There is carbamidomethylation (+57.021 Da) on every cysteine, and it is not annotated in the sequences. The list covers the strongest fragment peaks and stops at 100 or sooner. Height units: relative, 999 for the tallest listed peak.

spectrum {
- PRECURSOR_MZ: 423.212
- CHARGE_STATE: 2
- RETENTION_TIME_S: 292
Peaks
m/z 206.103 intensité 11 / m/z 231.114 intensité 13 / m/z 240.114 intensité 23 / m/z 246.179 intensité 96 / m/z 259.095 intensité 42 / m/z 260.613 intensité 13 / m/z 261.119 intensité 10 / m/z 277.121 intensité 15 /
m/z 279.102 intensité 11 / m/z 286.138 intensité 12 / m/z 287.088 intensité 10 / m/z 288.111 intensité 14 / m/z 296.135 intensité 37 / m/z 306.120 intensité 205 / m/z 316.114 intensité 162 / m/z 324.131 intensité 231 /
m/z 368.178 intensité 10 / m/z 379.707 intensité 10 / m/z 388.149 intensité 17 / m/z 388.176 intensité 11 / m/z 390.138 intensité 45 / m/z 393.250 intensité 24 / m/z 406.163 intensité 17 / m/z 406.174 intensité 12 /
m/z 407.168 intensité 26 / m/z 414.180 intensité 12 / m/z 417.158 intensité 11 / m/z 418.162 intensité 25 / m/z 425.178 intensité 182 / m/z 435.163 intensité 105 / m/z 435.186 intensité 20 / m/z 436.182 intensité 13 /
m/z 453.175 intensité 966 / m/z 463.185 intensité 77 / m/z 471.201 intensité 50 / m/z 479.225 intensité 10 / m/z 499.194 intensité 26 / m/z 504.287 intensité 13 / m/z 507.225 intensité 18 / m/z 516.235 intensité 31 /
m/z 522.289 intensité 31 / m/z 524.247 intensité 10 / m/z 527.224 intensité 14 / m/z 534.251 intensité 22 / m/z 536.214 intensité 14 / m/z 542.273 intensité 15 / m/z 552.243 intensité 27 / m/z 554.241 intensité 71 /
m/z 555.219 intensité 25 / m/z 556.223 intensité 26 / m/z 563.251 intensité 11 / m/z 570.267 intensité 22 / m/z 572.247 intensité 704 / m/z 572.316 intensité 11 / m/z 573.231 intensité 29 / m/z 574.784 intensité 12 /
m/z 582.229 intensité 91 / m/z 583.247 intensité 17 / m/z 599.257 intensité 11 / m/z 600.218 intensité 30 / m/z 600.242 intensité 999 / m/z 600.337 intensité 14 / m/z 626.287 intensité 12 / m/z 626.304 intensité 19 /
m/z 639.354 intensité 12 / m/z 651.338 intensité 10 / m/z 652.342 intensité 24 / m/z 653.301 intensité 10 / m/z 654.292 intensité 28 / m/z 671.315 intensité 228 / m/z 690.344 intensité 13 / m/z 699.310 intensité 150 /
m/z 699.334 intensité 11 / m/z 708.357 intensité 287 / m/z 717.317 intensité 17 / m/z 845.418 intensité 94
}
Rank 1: HGEEFVK, 99%
PTMs: none | Formula: C38H56N10O12 | Theoretical neutral mass: 844.4079 Da | Intensity explained: 83% | Bonds covered: 6 of 6 | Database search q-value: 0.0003 | Observed mass: 844.409 Da | Order not fixed by the main ion series: none
Matched peaks: 246.179 is y2, 259.095 is internal-EE, 296.135 is a3, 306.120 is b3-H2O, 316.114 is internal-GEE, 324.131 is b3, 388.149 is internal-EEF-H2O, 393.250 is y3, 406.163 is internal-EEF, 425.178 is a4, 435.163 is b4-H2O, 453.175 is b4, 463.185 is internal-GEEF, 504.287 is y4-H2O, 522.289 is y4, 572.247 is a5, 582.229 is b5-H2O, 600.242 is b5, 651.338 is y5, 671.315 is a6, 690.344 is y6-H2O, 699.310 is b6, 708.357 is y6, 845.418 is prec

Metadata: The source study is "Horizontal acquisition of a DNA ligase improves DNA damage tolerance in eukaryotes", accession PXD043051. Organism(s): Adineta vaga. Enzyme used for proteolysis: trypsin. Measured on timsTOF Pro.